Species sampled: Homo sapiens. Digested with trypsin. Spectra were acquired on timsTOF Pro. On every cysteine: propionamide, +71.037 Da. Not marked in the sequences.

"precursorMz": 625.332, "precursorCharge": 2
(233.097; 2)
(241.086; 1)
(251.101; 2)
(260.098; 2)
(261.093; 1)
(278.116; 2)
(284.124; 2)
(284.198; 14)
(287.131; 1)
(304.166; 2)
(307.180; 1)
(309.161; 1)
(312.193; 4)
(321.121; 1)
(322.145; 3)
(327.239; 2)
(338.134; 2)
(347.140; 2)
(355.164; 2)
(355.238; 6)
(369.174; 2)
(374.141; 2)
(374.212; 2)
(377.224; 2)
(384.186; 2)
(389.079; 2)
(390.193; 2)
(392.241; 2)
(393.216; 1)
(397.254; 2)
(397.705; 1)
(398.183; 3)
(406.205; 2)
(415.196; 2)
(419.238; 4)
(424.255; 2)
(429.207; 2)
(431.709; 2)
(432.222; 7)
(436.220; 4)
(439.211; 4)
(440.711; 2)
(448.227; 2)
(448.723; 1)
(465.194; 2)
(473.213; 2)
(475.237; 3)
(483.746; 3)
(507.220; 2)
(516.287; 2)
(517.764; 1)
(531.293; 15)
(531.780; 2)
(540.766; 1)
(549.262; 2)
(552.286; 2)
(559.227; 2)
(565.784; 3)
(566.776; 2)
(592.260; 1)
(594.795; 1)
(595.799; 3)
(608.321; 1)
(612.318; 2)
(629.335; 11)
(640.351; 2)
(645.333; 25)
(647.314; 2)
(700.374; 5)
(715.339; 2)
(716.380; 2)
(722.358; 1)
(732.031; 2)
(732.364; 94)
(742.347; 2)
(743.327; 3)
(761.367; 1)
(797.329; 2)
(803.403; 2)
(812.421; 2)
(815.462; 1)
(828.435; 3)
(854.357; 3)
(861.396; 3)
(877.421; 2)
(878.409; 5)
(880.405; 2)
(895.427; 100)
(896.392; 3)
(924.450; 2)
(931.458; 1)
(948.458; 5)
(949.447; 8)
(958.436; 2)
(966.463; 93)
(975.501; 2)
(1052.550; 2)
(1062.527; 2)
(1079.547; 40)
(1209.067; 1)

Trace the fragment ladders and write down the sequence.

The neutral mass of the precursor (m/z 625.332, 2+) is 1248.649 Da.

y ions read from the C-terminal end; the starting point is water plus a proton (19.018):
y2 304.166: +285.148 = a gap, perhaps E + R, or V + W
y3 432.222: +128.056 = Q
y4 531.293: +99.071 = V
y5 645.333: +114.040 = N
y6 732.364: +87.031 = S
y7 895.427: +163.063 = Y
y8 966.463: +71.036 = A
y9 1079.547: +113.084 = L/I
Delta mass, final y ion to intact peptide (MH+): 170.11 = a gap, perhaps A + V, or G + L/I

Take a proton (1.007) as the start and read the b series from the N-terminus:
b? 284.198: +283.191 = an unassigned stretch
b? 355.238: +71.040 = A

These steps get as far as <170.11>LAYSNVQ<285.148>, leaving the gaps open. Each L may be isoleucine.

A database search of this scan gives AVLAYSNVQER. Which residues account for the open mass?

170.11 = AV (calculated 170.106)
285.148 = ER (calculated 285.144)
Calculated mass 1248.646 Da; observed 1248.649 Da.

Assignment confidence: confident
Fragment matches: b3+ 284.198 | y2-NH3+ 287.131 | y2+ 304.166 | a4+ 327.239 | b4+ 355.238 | y3-NH3+ 415.196 | y3+ 432.222 | y7-H2O++ 439.211 | y4+ 531.293 | y5+ 645.333 | y6-NH3+ 715.339 | y6+ 732.364 | y7-H2O+ 877.421 | y7-NH3+ 878.409 | y7+ 895.427 | y8-H2O+ 948.458 | y8-NH3+ 949.447 | y8+ 966.463 | y9-NH3+ 1062.527 | y9+ 1079.547